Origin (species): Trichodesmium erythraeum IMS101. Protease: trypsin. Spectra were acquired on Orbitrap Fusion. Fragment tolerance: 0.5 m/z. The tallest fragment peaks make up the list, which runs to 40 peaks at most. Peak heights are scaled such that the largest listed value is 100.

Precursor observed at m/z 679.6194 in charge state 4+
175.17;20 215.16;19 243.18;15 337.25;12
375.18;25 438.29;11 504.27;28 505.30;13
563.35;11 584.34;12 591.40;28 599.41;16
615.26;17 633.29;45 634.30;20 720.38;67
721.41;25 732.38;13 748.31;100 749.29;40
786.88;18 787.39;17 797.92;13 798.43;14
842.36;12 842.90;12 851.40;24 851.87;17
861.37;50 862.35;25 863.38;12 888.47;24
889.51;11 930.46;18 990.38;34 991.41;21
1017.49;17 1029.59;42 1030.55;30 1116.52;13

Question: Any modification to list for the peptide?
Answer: No.

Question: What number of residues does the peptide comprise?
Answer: Its length is 24 residues.

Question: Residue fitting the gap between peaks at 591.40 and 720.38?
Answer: Gap of 128.98 observed, consistent with residue mass 129.04 for glutamate (E).

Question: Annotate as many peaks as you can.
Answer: 175.17 y1; 375.18 y3; 504.27 y4; 633.29 y5; 748.31 y6; 861.37 y7; 990.38 y8; 591.40 b5; 720.38 b6; 930.46 b8; 1029.59 b9; 615.26 y5-H2O; 797.92 b15-H2O++; 563.35 a5 or y15+++; 634.30 y5 13C; 721.41 b6 13C; 749.29 y6 13C; 862.35 y7 13C; 991.41 y8 13C; 1030.55 b9 13C

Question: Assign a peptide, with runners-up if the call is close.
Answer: LLNHLEPLVKPGVTTLELDEEAER
Probability correct: 99%

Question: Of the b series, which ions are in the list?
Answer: b5, b6, b8 and b9.

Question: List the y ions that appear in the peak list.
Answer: y1, y3, y4, y5, y6, y7 and y8.